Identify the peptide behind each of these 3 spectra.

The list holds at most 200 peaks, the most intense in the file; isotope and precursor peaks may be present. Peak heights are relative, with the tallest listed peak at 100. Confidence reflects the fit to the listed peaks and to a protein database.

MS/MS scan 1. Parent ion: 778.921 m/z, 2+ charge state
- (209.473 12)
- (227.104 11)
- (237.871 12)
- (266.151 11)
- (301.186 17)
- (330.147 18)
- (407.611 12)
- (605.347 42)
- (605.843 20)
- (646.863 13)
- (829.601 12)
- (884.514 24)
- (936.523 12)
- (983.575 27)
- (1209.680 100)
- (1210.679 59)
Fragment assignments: {"301.186": "y3", "884.514": "y8", "983.575": "y9", "1209.680": "y11", "605.347": "y11++", "330.147": "b3-H2O", "227.104": "internal PE", "605.843": "y11++ iso1", "1210.679": "y11 iso1"}
Top hit: ISM[+15.9949]PEVDLNLKGPK (90%)
Matched intensity: 79%
Bonds covered: 4 of 13

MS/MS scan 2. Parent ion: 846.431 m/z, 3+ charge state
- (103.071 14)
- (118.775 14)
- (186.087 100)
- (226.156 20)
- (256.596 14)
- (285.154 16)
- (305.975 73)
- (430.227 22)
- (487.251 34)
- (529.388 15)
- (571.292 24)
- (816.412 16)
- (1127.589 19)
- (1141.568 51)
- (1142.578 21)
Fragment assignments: {"430.227": "y4", "487.251": "y5", "816.412": "y8", "1141.568": "y11", "571.292": "y11++", "186.087": "b2", "285.154": "b3", "226.156": "internal PK", "1142.578": "y11 iso1"}
Top hit: ANVDISAPKVDTNAPDLSLEGPEGK (90%)
Matched intensity: 67%
Bonds covered: 6 of 24

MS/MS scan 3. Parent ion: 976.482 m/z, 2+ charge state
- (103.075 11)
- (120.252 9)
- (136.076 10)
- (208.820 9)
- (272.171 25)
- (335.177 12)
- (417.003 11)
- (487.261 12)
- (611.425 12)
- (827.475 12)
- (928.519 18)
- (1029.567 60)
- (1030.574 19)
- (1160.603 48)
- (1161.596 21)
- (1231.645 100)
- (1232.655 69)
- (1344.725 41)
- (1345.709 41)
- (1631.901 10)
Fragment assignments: {"272.171": "y2", "487.261": "y4", "827.475": "y7", "928.519": "y8", "1029.567": "y9", "1160.603": "y10", "1231.645": "y11", "1344.725": "y12", "136.076": "immonium Y", "1030.574": "y9 iso1", "1161.596": "y10 iso1", "1232.655": "y11 iso1"}
Top hit: YDGSGQIAMTTNLLSQPR (90%)
Matched intensity: 79%
Bonds covered: 8 of 17

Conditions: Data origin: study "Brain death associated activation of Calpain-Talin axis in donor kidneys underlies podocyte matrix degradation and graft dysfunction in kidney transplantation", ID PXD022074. In terms of species, the sample is from Homo sapiens. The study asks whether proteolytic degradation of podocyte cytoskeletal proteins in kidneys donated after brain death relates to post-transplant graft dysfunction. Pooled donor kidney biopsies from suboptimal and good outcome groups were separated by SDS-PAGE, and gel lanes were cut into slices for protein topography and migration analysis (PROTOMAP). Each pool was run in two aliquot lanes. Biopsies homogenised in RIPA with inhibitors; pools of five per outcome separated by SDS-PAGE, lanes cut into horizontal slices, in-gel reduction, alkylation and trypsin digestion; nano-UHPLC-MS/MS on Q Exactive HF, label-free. Cleaved with trypsin. Data were collected on Q Exactive HF.